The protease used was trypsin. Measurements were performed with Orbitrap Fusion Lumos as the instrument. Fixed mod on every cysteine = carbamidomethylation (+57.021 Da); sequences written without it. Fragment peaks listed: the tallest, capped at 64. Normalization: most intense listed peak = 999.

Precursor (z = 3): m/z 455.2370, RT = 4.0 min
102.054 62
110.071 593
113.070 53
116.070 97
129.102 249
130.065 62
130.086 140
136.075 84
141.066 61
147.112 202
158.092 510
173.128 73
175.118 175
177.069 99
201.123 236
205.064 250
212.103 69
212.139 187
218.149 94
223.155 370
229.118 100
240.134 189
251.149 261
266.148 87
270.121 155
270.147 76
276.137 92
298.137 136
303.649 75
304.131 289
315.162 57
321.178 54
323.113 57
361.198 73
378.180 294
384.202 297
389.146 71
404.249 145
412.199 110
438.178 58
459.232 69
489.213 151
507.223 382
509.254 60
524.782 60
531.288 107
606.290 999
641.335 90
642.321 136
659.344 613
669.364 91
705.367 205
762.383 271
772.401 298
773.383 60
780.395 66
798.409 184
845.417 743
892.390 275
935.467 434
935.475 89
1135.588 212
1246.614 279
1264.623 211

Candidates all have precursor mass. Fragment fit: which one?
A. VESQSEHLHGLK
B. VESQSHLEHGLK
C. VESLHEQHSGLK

VESLHEQHSGLK, candidate C.

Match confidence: confident, 99%
Ion assignments:
147.112: y1
404.249: y4
669.364: y6
798.409: y7
935.467: y8
524.782: y9^2
1135.588: y10
1264.623: y11
229.118: b2
412.199: b7^2
129.102: y1-H2O
130.086: y1-NH3
780.395: y7-H2O
459.232: y8-H2O^2
1246.614: y11-H2O
298.137: b3-H2O
201.123: a2
102.054: E immonium
110.071: H immonium